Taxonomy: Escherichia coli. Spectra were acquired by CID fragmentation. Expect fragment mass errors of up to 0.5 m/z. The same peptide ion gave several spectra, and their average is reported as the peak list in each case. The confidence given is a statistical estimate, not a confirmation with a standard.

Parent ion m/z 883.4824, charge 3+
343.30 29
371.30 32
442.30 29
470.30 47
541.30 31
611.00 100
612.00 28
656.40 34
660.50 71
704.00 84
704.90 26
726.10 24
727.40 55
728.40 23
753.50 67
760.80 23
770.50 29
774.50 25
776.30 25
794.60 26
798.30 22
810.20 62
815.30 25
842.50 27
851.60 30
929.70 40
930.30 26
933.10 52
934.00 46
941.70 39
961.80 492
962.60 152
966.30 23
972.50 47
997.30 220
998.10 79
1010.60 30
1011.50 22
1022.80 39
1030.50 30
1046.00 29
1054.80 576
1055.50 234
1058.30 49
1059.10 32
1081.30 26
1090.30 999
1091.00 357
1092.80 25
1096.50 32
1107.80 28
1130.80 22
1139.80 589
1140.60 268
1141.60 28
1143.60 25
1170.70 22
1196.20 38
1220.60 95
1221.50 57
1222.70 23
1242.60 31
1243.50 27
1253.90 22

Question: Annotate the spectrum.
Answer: b4 = 371.30, b5 = 470.30, b6 = 541.30, y11++ = 611.00, y13++ = 704.00, b8 = 727.40, b8 M+1 = 728.40, y14++ = 753.50, y7 = 774.50, y15++ = 810.20, y17++ = 933.10, y18++ = 961.80, y19++ = 997.30, y9 = 1010.60, y9 M+1 = 1011.50, b11 = 1030.50, y20++ = 1054.80, y21++ = 1090.30, y22++ = 1139.80, b12 = 1143.60, y23++ = 1196.20, y11 = 1220.60, y11 M+1 = 1221.50, y24++ = 1253.90

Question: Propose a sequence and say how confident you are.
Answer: AADIVADAGM(ox)VIVSVPIHVTEQVIGK
Certainty: firm

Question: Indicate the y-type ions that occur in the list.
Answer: y7, y9, y11, y13, y14, y15, y17, y18, y19, y20, y21, y22, y23 and y24.

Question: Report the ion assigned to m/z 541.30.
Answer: m/z 541.30 is labelled b6, which refers to the first 6 residues (AADIVA), charge 1+.

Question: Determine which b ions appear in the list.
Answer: b4, b5, b6, b8, b11 and b12.

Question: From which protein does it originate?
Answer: T-protein (tyrA, P07023), residues 136 to 161.